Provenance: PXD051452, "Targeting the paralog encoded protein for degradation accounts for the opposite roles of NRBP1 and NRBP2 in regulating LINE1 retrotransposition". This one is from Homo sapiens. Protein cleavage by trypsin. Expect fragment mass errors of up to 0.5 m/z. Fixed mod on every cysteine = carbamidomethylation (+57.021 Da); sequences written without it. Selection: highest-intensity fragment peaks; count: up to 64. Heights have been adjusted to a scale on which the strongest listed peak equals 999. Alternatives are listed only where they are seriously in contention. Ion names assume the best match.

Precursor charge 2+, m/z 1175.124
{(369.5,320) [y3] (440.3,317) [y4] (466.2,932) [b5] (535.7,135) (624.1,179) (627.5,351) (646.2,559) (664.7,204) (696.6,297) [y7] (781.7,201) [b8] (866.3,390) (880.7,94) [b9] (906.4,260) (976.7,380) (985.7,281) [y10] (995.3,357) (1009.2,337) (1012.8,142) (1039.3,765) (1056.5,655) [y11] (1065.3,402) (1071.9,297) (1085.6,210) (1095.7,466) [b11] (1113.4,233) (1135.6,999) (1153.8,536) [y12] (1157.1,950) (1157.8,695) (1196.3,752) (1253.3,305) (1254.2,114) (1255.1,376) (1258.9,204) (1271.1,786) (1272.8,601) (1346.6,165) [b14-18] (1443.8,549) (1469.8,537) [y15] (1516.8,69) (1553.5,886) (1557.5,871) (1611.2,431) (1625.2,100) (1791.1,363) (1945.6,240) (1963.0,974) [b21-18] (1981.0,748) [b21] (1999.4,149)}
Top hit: [+26.0157]-LAAAISEVVSQTPASTTQAGAPPR - 40%; something else - 60%